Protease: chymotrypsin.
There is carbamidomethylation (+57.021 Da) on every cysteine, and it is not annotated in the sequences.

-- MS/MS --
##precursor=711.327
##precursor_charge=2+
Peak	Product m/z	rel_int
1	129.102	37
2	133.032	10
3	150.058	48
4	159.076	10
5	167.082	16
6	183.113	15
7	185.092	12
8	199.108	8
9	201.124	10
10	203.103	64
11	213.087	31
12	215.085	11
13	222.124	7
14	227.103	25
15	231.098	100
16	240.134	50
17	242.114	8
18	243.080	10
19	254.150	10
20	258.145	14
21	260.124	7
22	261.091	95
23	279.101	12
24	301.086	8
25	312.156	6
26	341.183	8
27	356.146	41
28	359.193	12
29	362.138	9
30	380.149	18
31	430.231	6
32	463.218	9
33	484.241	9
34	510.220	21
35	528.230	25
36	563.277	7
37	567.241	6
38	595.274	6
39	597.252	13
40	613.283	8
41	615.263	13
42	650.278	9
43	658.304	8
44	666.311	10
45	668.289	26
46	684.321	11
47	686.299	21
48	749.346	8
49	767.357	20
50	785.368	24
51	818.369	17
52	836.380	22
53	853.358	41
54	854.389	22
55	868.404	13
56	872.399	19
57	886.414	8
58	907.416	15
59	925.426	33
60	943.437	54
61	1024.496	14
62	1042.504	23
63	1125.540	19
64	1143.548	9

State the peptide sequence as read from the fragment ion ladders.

Neutral precursor mass: 1420.639 Da, from m/z 711.327 at charge 2+.

Take water plus a proton (19.018) as the start and read the y series from the C-terminus:
y1 150.058: +131.040 = M
y2 279.101: +129.043 = E
y3 380.149: +101.048 = T
From the final y ion to the whole peptide (MH+): 1041.50 = a stretch that the mass alone does not identify

In the b series, reading runs from the N-terminus and begins at a proton (1.007):
b2 258.145: +257.138 = a gap (could be E + K, or R + T, in either order)
b4 484.241: +226.096 = a gap (could be E + P, in either order)
b5 613.283: +129.042 = E
b6 684.321: +71.038 = A
b7 785.368: +101.047 = T
b8 872.399: +87.031 = S
b9 943.437: +71.038 = A
b10 1042.504: +99.067 = V
b11 1143.548: +101.044 = T
From the last b ion up to MH+ less water: 260.09 = a gap (could be E + M, in either order)

Partial sequence: {257.138}{226.096}EATSAVTEM.

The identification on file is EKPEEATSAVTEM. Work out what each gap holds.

EK weighs 257.138, for the gap of 257.138.
PE weighs 226.095, for the gap of 226.096.
The whole peptide comes to 1420.639 Da, against 1420.639 measured.

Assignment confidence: 0.99
Annotated peaks:
m/z 231.098: TE internal
m/z 261.091: y2-H2O
m/z 203.103: TE-CO internal
m/z 943.437: b9
m/z 240.134: b2-H2O
m/z 150.058: y1
m/z 356.146: PEE internal
m/z 925.426: b9-H2O
m/z 213.087: TE-H2O internal
m/z 227.103: PE internal
m/z 528.230: PEEAT internal
m/z 785.368: b7
m/z 1042.504: b10
m/z 854.389: b8-H2O
m/z 767.357: b7-H2O
m/z 872.399: b8
m/z 1125.540: b11-H2O
m/z 380.149: y3
m/z 183.113: VT-H2O internal
m/z 258.145: b2
m/z 1024.496: b10-H2O
m/z 615.263: PEEATS internal
m/z 279.101: y2
m/z 359.193: TSAV internal
m/z 684.321: b6
m/z 666.311: b6-H2O
m/z 159.076: SA internal
m/z 201.124: VT internal
m/z 362.138: y3-H2O
m/z 484.241: b4
m/z 1143.548: b11
m/z 463.218: b9-H2O++
m/z 242.114: ATS-H2O internal
m/z 199.108: PE-CO internal
m/z 613.283: b5
m/z 563.277: b11-H2O++
m/z 260.124: ATS internal
m/z 595.274: b5-H2O